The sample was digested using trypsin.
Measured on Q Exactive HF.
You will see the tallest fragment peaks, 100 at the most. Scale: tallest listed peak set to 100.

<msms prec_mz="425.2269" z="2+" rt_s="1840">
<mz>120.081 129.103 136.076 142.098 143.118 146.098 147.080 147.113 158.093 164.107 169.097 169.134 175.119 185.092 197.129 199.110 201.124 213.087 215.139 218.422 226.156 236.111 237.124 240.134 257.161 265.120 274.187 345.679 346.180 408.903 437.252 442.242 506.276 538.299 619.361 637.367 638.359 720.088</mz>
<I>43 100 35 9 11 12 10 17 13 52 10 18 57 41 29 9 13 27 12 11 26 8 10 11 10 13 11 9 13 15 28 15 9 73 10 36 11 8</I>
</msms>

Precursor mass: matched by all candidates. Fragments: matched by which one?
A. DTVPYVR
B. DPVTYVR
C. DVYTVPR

B fits best. b and y ions matched in the spectrum: 3 for A, 6 for B and 1 for C.

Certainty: very strong, 99%
Peak labels: [(136.076, "imm(Y)"), (158.093, "y1-NH3"), (169.134, "int(PV-CO)"), (175.119, "y1"), (185.092, "a2"), (197.129, "int(PV)"), (201.124, "int(VT)"), (213.087, "b2"), (237.124, "int(TY-CO)"), (257.161, "y2-NH3"), (265.120, "int(TY)"), (274.187, "y2"), (437.252, "y3"), (538.299, "y4"), (619.361, "y5-H2O"), (637.367, "y5")]